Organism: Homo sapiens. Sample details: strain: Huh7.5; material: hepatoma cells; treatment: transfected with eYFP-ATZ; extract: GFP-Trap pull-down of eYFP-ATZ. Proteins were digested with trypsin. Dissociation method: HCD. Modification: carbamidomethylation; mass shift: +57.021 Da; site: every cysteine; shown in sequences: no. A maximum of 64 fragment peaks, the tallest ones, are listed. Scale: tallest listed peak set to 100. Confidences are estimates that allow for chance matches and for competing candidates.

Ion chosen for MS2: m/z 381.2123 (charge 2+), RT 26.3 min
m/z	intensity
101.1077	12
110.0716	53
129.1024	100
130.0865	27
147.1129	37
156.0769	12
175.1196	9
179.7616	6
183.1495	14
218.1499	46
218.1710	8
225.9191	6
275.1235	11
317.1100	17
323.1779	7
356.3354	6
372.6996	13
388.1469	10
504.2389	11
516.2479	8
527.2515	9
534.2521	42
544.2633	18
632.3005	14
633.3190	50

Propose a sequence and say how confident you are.
KVSNDAK
Match confidence: 0.98

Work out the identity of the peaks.
147.11: y1+ | 218.15: y2+ | 534.25: y5+ | 633.32: y6+ | 129.10: y1-H2O+ | 130.09: y1-NH3+ | 527.25: b5-NH3+ | 101.11: a1+ | 372.70: prec-NH3++ | 317.11: int SND | 388.15: int SNDA

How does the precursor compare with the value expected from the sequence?
The calculated m/z is 381.2112, so the error is +2.8 ppm.

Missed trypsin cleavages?
1 found, after K1.